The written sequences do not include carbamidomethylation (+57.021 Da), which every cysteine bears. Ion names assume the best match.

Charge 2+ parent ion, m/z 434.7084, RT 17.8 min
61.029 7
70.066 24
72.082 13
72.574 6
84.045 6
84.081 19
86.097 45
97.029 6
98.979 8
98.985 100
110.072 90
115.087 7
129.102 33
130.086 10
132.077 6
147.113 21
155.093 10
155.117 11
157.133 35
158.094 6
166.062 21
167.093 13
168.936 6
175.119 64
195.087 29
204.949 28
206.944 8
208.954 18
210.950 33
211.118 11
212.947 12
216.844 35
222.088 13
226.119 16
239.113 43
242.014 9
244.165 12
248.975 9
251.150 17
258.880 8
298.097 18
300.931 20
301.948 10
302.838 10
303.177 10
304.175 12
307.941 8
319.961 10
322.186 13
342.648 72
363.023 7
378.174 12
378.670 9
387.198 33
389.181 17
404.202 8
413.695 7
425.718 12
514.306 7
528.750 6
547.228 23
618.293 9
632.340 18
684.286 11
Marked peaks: 70.066 [P immonium] | 86.097 [L/I immonium] | 110.072 [H immonium] | 157.133 [a(2)] | 158.094 [y(1)-NH3] | 175.119 [y(1)] | 304.175 [b(3)-H2O] | 322.186 [b(3)] | 342.648 [y(5)^2+] | 387.198 [y(3)] | 547.228 [y(4)] | 684.286 [y(5)]
Interpretation: ALHCPDR
Confidence in the match: moderate, 80%
Measured neutral mass: 867.402 Da

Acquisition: Taxon: Mus musculus. Recorded for this sample: strain: C57BL/6; material: jejunum enterocytes. The protease here was trypsin. Fragmentation mode: HCD.